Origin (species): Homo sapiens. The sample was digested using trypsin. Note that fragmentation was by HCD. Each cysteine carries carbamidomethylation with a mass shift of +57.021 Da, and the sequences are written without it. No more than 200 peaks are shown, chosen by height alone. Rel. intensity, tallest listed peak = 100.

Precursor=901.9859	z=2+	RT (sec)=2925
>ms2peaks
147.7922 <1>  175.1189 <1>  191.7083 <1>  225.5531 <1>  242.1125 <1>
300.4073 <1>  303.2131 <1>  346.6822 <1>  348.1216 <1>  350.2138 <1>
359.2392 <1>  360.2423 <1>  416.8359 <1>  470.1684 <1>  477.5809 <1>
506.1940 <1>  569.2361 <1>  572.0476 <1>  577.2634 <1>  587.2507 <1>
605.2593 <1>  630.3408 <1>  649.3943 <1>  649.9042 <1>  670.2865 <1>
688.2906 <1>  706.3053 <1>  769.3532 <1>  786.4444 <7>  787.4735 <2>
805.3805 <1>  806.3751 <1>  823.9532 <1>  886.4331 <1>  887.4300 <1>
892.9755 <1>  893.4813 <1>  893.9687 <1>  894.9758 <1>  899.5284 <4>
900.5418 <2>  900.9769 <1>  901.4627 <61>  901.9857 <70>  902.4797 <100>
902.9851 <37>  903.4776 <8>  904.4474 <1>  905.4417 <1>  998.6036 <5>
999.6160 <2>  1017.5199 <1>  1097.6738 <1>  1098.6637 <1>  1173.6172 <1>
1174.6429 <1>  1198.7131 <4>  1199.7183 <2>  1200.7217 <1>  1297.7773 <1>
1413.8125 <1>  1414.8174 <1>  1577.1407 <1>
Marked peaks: 175.12 = y(1); 303.21 = y(2); 786.44 = y(7); 899.53 = y(8); 998.60 = y(9); 1097.67 = y(10); 1198.71 = y(11); 1297.78 = y(12); 649.39 = y(12) 2+; 506.19 = b(5); 605.26 = b(6); 706.31 = b(7); 805.38 = b(8); 904.45 = b(9); 1017.52 = b(10); 242.11 = b(3)-H2O; 587.25 = b(6)-H2O; 688.29 = b(7)-H2O; 886.43 = b(9)-H2O; 577.26 = a(6); 892.98 = prec-H2O 2+; 901.99 = prec 2+; 348.12 = int. TMD; 887.43 = b(9)-H2O isotope; 893.48 = prec-H2O 2+ isotope; 902.48 = prec 2+ isotope; 902.99 = prec 2+ 2nd isotope; 999.62 = y(9) isotope; 1199.72 = y(11) isotope; 1200.72 = y(11) 2nd isotope
Peptide candidates:
* ASTMDVTVVLPSGLEKR (0.99)
Calculated mass: 1801.9608 Da; Precursor error: -2.0 ppm; Explained intensity: 75%; Bond coverage: 8 of 16; Source protein: Protein cordon-bleu (COBL, O75128); Location: 60-76; Taxon: Homo sapiens; Precursor neutral mass: 1801.957 Da; Residues the ladder does not order: A1-D5, P11-E15